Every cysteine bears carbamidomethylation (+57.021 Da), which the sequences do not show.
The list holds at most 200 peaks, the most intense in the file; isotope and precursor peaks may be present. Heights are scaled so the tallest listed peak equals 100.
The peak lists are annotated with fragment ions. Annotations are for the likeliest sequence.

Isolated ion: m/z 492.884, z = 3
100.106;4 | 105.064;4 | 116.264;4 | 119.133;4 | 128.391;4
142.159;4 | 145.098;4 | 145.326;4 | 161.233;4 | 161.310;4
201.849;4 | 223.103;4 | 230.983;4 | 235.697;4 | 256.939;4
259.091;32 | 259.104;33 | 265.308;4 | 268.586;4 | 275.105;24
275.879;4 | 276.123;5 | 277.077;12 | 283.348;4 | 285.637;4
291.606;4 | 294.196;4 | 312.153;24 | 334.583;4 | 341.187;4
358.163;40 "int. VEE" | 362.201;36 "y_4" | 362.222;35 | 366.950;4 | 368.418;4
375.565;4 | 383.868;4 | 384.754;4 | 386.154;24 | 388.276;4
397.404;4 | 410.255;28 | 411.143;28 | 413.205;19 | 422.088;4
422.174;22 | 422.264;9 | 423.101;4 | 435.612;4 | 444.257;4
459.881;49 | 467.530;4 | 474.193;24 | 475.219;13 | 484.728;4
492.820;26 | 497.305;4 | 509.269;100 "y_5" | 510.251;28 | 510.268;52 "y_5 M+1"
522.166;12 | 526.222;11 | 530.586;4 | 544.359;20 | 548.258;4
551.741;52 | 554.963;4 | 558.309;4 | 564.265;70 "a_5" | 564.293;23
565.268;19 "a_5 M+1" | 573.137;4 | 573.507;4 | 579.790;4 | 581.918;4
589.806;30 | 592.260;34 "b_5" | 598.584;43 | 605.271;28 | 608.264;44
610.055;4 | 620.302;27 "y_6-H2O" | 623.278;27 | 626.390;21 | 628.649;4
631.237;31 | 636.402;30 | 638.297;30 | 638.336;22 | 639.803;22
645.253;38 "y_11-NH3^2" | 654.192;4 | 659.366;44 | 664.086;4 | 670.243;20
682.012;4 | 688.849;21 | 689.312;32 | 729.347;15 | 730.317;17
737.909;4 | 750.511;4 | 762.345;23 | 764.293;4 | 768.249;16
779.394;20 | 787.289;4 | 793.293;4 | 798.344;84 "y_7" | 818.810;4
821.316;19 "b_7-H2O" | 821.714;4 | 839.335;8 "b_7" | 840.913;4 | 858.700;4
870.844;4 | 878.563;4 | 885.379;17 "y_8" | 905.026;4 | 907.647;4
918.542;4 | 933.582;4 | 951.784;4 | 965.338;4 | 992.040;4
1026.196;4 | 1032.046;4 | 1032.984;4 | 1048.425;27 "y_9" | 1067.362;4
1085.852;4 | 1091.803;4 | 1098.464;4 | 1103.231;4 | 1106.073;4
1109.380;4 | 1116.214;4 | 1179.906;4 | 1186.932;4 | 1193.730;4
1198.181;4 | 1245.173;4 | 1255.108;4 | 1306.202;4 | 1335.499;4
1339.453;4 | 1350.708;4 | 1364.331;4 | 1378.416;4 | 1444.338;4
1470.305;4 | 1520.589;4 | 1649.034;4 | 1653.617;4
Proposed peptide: AVEEYSCEFGSAK (highly likely)
Modifications: only the fixed ones | Molecular formula: C63H93N15O24S | Calculated monoisotopic mass: 1475.6239 Da | Intensity explained: 28% | Backbone bonds with an ion: 6 of 12 | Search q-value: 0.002 | Source protein: Isoform B of Solute carrier family 25 member 3 (SLC25A3, Q00325-2) | Position in protein: 50-62 | Neutral mass: 1475.630 Da | Termini: one end was not made by the enzyme | Order taken from the database: A1-E4, G10-K13

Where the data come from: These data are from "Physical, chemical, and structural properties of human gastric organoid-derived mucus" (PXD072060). The study's record names Homo sapiens and Sus scrofa domesticus. Proteolysis was carried out with trypsin. The instrument in this experiment was Bruker Daltonics timsTOF series.